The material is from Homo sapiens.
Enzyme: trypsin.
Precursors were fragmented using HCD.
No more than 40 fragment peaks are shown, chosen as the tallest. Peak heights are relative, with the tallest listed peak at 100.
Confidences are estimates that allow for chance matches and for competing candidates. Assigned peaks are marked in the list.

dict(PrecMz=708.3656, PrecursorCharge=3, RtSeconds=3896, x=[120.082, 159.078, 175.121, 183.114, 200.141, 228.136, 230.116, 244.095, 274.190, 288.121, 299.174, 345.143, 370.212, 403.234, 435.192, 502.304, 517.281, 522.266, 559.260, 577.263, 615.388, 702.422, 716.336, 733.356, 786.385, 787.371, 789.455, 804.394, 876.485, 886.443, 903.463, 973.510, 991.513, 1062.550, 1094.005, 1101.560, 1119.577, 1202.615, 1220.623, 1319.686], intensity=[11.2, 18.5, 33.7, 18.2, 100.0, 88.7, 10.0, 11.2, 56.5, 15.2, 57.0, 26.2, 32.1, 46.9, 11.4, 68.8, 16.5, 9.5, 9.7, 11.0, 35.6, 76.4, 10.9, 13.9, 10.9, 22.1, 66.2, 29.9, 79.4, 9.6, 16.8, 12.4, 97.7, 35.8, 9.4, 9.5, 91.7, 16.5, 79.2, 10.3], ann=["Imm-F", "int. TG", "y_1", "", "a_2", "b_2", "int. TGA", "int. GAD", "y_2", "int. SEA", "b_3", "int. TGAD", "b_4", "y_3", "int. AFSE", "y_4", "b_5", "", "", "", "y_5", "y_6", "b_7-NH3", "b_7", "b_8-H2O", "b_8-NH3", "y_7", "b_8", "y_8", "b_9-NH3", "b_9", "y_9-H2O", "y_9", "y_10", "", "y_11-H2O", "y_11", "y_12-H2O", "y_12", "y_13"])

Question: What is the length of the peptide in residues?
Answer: Peptide length = 21 residues.

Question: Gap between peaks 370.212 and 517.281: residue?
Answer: A difference of 147.069 is observed; it matches phenylalanine (F), residue mass 147.068.

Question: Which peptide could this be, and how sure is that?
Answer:
#1 NLAAFSEAVTGADSSSLVEVR | 99%

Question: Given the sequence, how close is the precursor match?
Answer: Theory gives m/z 708.3587; the error is then +9.8 ppm.

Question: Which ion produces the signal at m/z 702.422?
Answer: The peak at m/z 702.422 is the ion y_6, which here means the last 6 residues (SLVEVR), charge 1+.

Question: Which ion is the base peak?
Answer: m/z 200.141 represents a_2, namely the first 2 residues (NL), charge 1+, minus CO.

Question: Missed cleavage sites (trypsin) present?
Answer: No missed cleavages.